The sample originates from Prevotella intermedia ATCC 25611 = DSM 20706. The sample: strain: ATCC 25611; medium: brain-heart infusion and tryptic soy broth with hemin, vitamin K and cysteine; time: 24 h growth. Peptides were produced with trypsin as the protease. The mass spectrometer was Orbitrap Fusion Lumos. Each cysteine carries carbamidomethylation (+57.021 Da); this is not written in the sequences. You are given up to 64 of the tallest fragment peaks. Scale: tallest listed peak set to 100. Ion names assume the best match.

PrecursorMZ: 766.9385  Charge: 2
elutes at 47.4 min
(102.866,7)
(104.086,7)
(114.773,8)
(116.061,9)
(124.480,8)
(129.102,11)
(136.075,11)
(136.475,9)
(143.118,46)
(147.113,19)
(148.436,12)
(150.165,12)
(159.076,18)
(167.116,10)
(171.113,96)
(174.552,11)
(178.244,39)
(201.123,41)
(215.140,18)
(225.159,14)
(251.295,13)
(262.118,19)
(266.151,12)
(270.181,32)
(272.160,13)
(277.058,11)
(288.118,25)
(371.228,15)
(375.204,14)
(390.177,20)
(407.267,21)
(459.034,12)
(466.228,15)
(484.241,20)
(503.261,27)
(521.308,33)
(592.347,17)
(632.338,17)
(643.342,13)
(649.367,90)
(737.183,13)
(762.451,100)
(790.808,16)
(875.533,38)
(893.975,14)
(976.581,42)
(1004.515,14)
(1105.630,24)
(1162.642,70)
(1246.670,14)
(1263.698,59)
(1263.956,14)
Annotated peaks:
y1 +K: 147.113
y3 +FI: 407.267
y4 +N: 521.308
y5 +A: 592.347
y6 +G: 649.367
y7 +I: 762.451
y8 +I: 875.533
y9 +T: 976.581
y10 +E: 1105.630
y11 +G: 1162.642
y12 +T: 1263.698
b2 +GL: 171.113
b3 +V: 270.181
b4 +T: 371.228
y1-H2O: 129.102
y6-NH3: 632.338
y12-NH3: 1246.670
a2: 143.118
internal-TG: 159.076
internal-VT: 201.123
internal-TI: 215.140
internal-NF: 262.118
internal-TGE: 288.118
internal-NFI: 375.204
internal-GANF: 390.177
Matches: {"GLVTGETIIGANFIK": "confident"}
Elemental formula: C70H117N17O21
Calculated monoisotopic mass: 1531.8610 Da
Share of listed intensity explained: 71%
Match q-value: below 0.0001
Observed mass: 1531.862 Da